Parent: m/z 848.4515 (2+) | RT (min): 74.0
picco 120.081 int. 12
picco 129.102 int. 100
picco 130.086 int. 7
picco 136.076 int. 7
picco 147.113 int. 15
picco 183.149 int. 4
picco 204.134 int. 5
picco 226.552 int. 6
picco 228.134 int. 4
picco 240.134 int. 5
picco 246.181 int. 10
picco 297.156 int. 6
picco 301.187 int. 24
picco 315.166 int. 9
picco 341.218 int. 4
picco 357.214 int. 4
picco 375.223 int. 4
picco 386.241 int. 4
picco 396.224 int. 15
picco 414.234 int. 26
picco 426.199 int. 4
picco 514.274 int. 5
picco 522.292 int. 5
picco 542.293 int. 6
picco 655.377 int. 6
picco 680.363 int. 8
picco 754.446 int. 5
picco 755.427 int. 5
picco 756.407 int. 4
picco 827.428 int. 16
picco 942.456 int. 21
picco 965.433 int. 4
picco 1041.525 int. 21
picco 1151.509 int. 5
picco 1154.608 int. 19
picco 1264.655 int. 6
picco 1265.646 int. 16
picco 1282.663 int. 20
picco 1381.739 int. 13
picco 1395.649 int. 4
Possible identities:
  GEKVQLVDFGTFEVK (confidence 0.99)
Formula: C78H122N18O24; Calculated monoisotopic mass: 1694.8879 Da; Share of listed intensity explained: 83%; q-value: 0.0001; Observed mass: 1694.888 Da; Stretches of unproven order: G1-K3, G10-T11
Peak annotations: y1 (147.113), y2 (246.181), y3 (375.223), y4 (522.292), y6 (680.363), y7 (827.428), y8 (942.456), y9 (1041.525), y10 (1154.608), y11 (1282.663), y12 (1381.739), b3 (315.166), b4 (414.234), b5 (542.293), b6 (655.377), b7 (754.446), y1-H2O (129.102), y1-NH3 (130.086), y3-H2O (357.214), y11-H2O (1264.655), y11-NH3 (1265.646), b3-H2O (297.156), b4-H2O (396.224), a4 (386.241), internal-VQ (228.134), internal-VQL (341.218), imm(F) (120.081)

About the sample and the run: This sample is of Fervidobacterium pennivorans DSM 9078 origin. Sample conditions: strain: DSM 9078; genome: CP003260. Digestion of the proteins employed trypsin. Instrument of acquisition: Orbitrap Exploris 480.